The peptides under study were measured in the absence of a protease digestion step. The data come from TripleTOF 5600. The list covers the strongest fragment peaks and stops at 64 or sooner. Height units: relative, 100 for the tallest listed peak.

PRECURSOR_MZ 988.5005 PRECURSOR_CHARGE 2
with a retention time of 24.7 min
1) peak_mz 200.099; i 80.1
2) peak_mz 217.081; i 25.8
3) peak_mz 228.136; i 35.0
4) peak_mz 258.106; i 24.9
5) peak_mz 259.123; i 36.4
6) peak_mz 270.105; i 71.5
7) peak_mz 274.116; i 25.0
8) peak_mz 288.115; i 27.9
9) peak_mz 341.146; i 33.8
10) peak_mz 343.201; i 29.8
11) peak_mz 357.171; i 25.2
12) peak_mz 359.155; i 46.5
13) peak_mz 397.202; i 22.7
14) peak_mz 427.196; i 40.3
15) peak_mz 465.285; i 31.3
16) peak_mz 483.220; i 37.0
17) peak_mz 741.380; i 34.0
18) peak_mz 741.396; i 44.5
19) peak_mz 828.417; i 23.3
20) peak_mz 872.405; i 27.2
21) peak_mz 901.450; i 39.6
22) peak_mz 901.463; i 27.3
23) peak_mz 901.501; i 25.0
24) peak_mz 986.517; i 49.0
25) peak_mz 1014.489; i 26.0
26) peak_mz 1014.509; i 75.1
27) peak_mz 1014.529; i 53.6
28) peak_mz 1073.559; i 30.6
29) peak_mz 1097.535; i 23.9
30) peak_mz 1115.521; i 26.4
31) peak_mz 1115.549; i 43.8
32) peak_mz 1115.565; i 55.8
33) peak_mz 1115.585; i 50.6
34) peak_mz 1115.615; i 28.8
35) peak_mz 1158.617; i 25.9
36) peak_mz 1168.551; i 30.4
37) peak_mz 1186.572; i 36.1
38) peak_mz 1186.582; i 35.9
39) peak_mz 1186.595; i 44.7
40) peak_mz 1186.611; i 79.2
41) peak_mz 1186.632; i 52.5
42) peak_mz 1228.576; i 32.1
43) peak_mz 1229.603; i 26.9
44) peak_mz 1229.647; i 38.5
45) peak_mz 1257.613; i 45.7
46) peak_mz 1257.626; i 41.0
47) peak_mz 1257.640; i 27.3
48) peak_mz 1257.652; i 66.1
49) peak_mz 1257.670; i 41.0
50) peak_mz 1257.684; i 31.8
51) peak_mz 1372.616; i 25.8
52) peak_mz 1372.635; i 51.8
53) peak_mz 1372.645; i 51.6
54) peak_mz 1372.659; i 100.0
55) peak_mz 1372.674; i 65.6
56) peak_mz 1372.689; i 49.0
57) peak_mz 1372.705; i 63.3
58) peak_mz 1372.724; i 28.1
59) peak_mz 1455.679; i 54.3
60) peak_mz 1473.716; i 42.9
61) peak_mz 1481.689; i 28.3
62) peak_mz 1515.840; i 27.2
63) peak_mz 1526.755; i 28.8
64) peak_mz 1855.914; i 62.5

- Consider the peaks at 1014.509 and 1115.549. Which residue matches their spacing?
  Spacing 101.040 -> threonine (T), residue mass 101.048.

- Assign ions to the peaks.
  b2 +LN (228.136); b3 +E (357.171); b6 +DLR (741.396); b7 +S (828.417); b8 +W (1014.509); b9 +T (1115.549); b10 +A (1186.582); b11 +A (1257.626); b12 +D (1372.645); b13 +T (1473.716); b16++ +AAQ (872.405); y3-H2O (343.201); b9-H2O (1097.535); b10-H2O (1168.551); b13-H2O (1455.679); b14-H2O (1526.755); a8 (986.517); int. AAD (258.106); int. ADT-H2O (270.105); int. ADT (288.115); int. TAAD (359.155)

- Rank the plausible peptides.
  1. LNEDLRSWTAADTAAQIT: 0.99

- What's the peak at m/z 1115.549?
  The identity of the m/z 1115.549 peak is b9: the first 9 residues (LNEDLRSWT), charge 1+.

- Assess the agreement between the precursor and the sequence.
  The calculated m/z equals 988.4896; accordingly, the error equals +11.0 ppm.

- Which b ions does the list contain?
  b2, b3, b6, b7, b8, b9, b10, b11, b12, b13 and b16.